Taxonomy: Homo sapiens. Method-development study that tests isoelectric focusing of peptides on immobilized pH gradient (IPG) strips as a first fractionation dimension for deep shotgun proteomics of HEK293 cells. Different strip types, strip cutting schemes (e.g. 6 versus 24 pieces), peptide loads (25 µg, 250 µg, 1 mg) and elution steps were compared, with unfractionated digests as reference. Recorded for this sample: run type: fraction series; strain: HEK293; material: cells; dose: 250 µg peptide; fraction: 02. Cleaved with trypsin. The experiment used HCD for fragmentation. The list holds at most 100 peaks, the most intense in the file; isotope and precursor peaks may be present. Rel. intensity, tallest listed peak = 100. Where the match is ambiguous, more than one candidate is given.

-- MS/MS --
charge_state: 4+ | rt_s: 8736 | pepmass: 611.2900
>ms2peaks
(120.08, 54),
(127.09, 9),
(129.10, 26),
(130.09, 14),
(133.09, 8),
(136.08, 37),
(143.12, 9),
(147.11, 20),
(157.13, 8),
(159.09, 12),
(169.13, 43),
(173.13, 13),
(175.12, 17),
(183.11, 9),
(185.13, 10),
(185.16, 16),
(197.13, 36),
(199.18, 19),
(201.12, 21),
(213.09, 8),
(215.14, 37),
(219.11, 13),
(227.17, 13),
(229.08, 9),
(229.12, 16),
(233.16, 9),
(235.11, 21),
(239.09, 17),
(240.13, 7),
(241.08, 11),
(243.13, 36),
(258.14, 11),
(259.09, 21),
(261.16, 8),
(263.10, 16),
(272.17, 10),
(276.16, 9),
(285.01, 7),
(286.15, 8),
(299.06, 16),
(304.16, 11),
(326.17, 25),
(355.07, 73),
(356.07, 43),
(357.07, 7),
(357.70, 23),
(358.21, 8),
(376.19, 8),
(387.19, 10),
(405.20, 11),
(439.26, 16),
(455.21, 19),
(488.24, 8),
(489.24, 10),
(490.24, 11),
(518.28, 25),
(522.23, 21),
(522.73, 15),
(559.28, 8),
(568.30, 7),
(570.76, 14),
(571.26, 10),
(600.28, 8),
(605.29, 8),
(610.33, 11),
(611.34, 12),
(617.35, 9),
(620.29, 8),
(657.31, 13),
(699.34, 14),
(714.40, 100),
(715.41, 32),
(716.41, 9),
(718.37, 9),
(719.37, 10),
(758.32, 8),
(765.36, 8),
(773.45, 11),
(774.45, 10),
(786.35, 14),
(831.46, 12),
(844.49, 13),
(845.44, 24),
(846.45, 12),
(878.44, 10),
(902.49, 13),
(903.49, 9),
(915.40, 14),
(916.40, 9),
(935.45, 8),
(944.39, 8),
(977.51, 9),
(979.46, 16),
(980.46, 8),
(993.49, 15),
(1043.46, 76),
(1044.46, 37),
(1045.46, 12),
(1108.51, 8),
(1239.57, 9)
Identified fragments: 129.10: y(1)-18, 130.09: y(1)-17, 136.08: immonium Y, 147.11: y(1), 159.09: immonium W, 258.14: y(2)-18, 276.16: y(2), 286.15: b(2), 326.17: int(PVE), 357.70: y(6)(2+), 358.21: y(6)(2+) M+1, 387.19: y(3)-18, 405.20: y(3), 439.26: int(PVLE), 455.21: int(PVEE), 518.28: y(4), 522.23: b(8)(2+), 522.73: b(8)(2+) M+1, 568.30: int(PVLEE), 570.76: b(9)(2+), 571.26: b(9)(2+) M+1, 617.35: y(5), 620.29: b(10)(2+), 657.31: b(5), 714.40: y(6), 715.41: y(6) M+1, 716.41: y(6) M+2, 786.35: b(6), 845.44: y(7), 846.45: y(7) M+1, 915.40: b(7), 916.40: b(7) M+1, 1043.46: b(8), 1044.46: b(8) M+1, 1045.46: b(8) M+2, 1239.57: b(10)
Possible sequences:
1. VWAHYEEQPVEEVMPVLEEK with an M+1 precursor, probability 90%
Formula: C111H165N25O35S | Monoisotopic mass: 2440.1621 Da | Protein: Staphylococcal nuclease domain-containing protein 1 (SND1, Q7KZF4)